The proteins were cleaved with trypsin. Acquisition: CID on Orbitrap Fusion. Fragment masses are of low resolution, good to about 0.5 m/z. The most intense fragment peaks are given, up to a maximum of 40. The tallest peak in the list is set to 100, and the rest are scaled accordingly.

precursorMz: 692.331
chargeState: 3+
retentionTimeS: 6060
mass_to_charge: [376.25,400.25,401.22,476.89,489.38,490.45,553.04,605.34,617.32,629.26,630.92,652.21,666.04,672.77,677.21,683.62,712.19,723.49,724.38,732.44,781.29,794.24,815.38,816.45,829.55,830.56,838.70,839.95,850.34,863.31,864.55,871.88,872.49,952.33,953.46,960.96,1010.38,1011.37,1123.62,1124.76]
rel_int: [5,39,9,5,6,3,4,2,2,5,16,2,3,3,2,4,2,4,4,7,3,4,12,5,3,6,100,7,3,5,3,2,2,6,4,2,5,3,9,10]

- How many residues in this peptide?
  Residues: 14.

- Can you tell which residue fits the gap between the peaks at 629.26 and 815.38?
  Gap: 186.12 | Match: tryptophan (W) | Residue mass: 186.08

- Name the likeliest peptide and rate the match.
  {"[TMT6plex]-VC[Carbamidomethyl]NEMFLHWNDPQR": "99%"}

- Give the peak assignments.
  400.25 y3
401.22 y3 iso1
476.89 y7++
489.38 b2
629.26 y5
630.92 b8++
732.44 b4
815.38 y6
816.45 y6 iso1
838.70 b11++
863.31 b5
952.33 y7
953.46 y7 iso1
1010.38 b6
1011.37 b6 iso1
1123.62 b7

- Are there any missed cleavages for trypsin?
  It has none.

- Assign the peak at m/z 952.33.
  The ion at m/z 952.33 is y7, corresponding to the last 7 residues (HWNDPQR), charge 1+.

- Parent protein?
  VID27 cytoplasmic protein (PAPYR_9434, A0ABQ8UDZ0), residues 533 to 546.

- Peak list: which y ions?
  y3, y5, y6 and y7.